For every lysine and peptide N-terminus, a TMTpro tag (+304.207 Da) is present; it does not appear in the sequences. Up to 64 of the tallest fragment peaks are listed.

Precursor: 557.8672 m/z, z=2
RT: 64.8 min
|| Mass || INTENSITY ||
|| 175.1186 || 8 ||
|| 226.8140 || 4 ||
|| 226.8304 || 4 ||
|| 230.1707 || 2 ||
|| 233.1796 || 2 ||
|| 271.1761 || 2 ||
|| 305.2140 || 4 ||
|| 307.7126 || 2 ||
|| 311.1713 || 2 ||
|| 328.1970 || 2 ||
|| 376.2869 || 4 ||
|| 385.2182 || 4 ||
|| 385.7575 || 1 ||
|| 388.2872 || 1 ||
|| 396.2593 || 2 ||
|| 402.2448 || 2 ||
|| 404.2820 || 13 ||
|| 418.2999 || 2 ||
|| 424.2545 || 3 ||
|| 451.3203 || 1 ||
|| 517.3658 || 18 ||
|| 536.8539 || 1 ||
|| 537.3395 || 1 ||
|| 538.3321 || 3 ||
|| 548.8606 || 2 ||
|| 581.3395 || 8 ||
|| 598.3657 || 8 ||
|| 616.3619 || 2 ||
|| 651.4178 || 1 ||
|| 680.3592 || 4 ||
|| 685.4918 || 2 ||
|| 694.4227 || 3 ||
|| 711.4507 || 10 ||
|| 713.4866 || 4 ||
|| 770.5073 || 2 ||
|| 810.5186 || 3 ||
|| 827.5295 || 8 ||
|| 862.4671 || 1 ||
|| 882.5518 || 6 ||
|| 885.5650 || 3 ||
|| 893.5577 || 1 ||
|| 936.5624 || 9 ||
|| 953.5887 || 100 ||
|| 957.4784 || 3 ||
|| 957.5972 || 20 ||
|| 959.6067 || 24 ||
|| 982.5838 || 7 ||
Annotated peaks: 175.12 = y1, 271.18 = y2-NH3, 305.21 = whole tag, 311.17 = int(PVGG), 328.20 = y3-NH3, 376.29 = a1, 385.22 = y4-NH3, 402.24 = y4, 404.28 = b1, 424.25 = int(PVGGI), 517.37 = b2, 548.86 = prec-H2O²⁺, 581.34 = y6-NH3, 598.37 = y6, 685.49 = a4, 694.42 = y7-NH3, 711.45 = y7, 713.49 = b4, 770.51 = b5, 827.53 = b6
Likeliest peptide: VLPVGGIR, probability 99%
Mods: only the fixed ones | Monoisotopic mass: 1113.7195 Da | Precursor error: +0.3 ppm | Share of listed intensity explained: 34% | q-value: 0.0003 | Protein match: Lon protease 2 (lon2, Q6MGP8) | Position in protein: 718-725 | Precursor neutral mass: 1113.720 Da

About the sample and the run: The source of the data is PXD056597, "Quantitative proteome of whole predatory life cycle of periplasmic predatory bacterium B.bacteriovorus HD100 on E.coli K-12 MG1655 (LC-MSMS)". The sample is from Bdellovibrio bacteriovorus HD100. Protease: trypsin. Source instrument: Orbitrap Fusion Lumos.